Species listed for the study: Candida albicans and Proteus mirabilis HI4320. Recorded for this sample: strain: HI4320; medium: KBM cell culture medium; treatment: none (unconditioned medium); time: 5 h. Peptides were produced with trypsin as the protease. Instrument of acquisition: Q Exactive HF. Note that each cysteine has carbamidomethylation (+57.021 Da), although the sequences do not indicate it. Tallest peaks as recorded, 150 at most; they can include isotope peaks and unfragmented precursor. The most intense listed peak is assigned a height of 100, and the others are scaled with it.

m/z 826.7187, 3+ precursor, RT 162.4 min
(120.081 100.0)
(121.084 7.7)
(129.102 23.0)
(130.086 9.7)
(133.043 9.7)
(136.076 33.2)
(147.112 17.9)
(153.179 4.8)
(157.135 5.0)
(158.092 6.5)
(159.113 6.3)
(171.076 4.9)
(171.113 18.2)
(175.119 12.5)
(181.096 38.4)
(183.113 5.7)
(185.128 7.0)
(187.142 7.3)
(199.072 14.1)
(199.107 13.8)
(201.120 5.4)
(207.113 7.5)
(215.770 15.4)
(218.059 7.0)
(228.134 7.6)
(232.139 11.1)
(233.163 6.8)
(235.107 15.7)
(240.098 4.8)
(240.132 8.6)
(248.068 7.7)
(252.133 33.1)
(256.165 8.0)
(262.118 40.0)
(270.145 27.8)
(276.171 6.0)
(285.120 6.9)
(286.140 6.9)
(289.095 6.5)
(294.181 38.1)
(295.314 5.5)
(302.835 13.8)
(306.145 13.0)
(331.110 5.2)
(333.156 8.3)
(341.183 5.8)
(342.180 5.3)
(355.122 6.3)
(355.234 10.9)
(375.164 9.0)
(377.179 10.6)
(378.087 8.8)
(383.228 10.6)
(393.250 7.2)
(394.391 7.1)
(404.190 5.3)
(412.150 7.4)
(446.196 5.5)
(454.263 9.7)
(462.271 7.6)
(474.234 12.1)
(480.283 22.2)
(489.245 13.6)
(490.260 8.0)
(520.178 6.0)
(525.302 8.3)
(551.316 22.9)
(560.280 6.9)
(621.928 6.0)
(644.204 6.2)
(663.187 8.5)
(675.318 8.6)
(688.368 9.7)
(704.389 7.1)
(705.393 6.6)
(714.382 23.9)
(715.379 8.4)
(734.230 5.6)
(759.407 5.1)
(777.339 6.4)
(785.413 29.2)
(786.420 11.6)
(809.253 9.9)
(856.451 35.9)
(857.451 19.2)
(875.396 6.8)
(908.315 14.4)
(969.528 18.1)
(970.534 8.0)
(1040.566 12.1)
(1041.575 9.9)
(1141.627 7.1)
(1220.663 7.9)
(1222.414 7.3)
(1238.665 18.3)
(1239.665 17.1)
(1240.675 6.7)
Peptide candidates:
1) ESSCGCAGVFNAPTALAAYASVFK [99%]
Molecular formula: C108H164N28O35S2
Mass error: -0.5 ppm
Share of listed intensity explained: 74%
Backbone bonds with an ion: 14 of 23
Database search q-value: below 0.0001
Protein match: Dihydroorotase (pyrC, B4EYX5)
Location: 262-285
Protein's organism: Proteus mirabilis
Observed mass: 2477.134 Da
Peak labels:
| m/z | ion |
|---|---|
| 147.112 | y1 |
| 294.181 | y2 |
| 393.250 | y3 |
| 480.283 | y4 |
| 551.316 | y5 |
| 714.382 | y6 |
| 785.413 | y7 |
| 856.451 | y8 |
| 969.528 | y9 |
| 1040.566 | y10 |
| 1141.627 | y11 |
| 1238.665 | y12 |
| 809.253 | b8 |
| 908.315 | b9 |
| 129.102 | y1-H2O |
| 130.086 | y1-NH3 |
| 276.171 | y2-H2O |
| 462.271 | y4-H2O |
| 1220.663 | y12-H2O |
| 199.072 | b2-H2O |
| 663.187 | b6-H2O |
| 734.230 | b7-H2O |
| 157.135 | int. AL-CO |
| 171.113 | int. PT-CO |
| 181.096 | int. PT-H2O |
| 185.128 | int. AL |
| 199.107 | int. PT |
| 207.113 | int. AY-CO |
| 218.059 | int. CG |
| 228.134 | int. AGV |
| 235.107 | int. AY |
| 248.068 | int. SC |
| 252.133 | int. APT-H2O |
| 256.165 | int. ALA |
| 262.118 | int. FN |
| 270.145 | int. APT |
| 289.095 | int. GCA |
| 306.145 | int. AAY |
| 333.156 | int. FNA |
| 341.183 | int. APTA |
| 377.179 | int. AAYA |
| 378.087 | int. CGC |
| 383.228 | int. PTAL |
| 454.263 | int. PTALA |
| 525.302 | int. PTALAA |
| 120.081 | Imm-F |
| 133.043 | Imm-C(cam) |
| 136.076 | Imm-Y |
| 121.084 | Imm-F isotope |
| 715.379 | y6 isotope |
| 786.420 | y7 isotope |
| 857.451 | y8 isotope |
| 970.534 | y9 isotope |
| 1041.575 | y10 isotope |
| 1239.665 | y12 isotope |
| 1240.675 | y12 2nd isotope |